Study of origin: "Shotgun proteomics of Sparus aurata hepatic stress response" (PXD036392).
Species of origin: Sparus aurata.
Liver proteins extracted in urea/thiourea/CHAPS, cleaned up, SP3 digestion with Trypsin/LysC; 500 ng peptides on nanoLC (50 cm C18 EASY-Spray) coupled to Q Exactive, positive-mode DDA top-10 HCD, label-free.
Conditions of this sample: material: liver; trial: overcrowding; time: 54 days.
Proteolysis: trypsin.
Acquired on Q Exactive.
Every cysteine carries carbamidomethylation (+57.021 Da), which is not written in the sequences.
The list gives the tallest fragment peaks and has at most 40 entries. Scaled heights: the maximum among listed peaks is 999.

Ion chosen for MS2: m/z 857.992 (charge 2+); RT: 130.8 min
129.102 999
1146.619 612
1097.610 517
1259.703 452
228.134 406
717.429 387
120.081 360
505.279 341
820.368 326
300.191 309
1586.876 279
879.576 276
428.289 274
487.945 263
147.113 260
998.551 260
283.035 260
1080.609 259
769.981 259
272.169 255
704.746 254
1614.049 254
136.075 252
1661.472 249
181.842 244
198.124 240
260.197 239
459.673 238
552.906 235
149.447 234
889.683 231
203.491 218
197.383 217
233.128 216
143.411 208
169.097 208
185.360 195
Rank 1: KLDVLSNDLVINMLK 0.99
Modified residues: none; Chemical formula: C76H135N19O23S; Bond coverage: 8 of 14; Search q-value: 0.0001; Protein: Fructose-1,6-bisphosphatase 1 (fbp1b, A0A671VE97); Protein positions: 73-87; Species: Sparus aurata; Order not shown by the fragments: L2-V4, S6-L9, N12-M13
Marked peaks:
129.102 999 (y1-H2O)
1146.619 612 (y10)
1097.610 517 (b10)
1259.703 452 (y11)
228.134 406 (unknown)
717.429 387 (y6)
120.081 360 (unknown)
505.279 341 (y4)
820.368 326 (unknown)
300.191 309 (internal VLS)
1586.876 279 (y14)
879.576 276 (unknown)
428.289 274 (unknown)
487.945 263 (unknown)
147.113 260 (y1)
998.551 260 (b9)
283.035 260 (unknown)
1080.609 259 (unknown)
769.981 259 (unknown)
272.169 255 (unknown)
704.746 254 (unknown)
1614.049 254 (unknown)
136.075 252 (unknown)
1661.472 249 (unknown)
181.842 244 (unknown)
198.124 240 (unknown)
260.197 239 (y2)
459.673 238 (unknown)
552.906 235 (unknown)
149.447 234 (unknown)
889.683 231 (unknown)
203.491 218 (unknown)
197.383 217 (unknown)
233.128 216 (unknown)
143.411 208 (unknown)
169.097 208 (unknown)
185.360 195 (unknown)